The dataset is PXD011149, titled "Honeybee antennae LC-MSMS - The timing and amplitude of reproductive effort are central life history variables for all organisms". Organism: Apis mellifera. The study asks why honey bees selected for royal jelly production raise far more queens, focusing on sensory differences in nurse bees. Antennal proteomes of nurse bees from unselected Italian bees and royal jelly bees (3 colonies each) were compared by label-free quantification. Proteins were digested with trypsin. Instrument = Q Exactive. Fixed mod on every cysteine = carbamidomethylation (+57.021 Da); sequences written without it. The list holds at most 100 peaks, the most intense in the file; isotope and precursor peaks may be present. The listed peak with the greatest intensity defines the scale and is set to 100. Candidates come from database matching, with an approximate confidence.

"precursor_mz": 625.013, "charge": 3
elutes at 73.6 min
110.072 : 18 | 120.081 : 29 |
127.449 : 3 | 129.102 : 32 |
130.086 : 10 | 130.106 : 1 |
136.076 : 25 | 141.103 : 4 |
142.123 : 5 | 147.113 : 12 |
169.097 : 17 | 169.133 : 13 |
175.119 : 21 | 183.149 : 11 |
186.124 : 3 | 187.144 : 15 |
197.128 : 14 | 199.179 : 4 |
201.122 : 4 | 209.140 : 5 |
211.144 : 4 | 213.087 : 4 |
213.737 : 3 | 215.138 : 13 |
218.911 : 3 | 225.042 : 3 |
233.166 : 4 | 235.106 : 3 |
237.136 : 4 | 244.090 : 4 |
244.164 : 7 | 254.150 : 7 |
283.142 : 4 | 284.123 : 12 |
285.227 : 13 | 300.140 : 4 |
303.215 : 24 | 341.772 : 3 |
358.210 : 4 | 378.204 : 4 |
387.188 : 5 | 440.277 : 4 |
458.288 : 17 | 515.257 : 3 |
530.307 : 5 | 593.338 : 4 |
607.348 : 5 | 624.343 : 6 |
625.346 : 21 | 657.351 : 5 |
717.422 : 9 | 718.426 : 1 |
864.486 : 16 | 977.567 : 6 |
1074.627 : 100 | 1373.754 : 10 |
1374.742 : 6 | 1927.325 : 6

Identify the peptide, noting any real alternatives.
ITGLDPAMPLFVTVDKR
ID confidence: secure

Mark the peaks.
- 120.081: imm(F)
- 141.103: internal-PA-CO
- 169.097: internal-PA
- 175.119: y1
- 183.149: internal-PL-CO
- 187.144: a2
- 197.128: b2-H2O
- 201.122: internal-VT
- 211.144: internal-PL
- 213.087: internal-DP
- 215.138: b2
- 244.164: a3
- 254.150: b3-H2O
- 284.123: internal-DPA
- 303.215: y2
- 358.210: internal-PLF
- 387.188: internal-TGLD
- 717.422: y6
- 718.426: y6 iso1
- 864.486: y7
- 977.567: y8
- 1074.627: y9
- 1373.754: y12

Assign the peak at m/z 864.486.
The annotation at m/z 864.486 is y7, which stands for the last 7 residues (FVTVDKR), charge 1+.

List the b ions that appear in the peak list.
b2.

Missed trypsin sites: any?
Yes; the enzyme missed 1, after K16.

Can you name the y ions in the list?
y1, y2, y6, y7, y8, y9 and y12.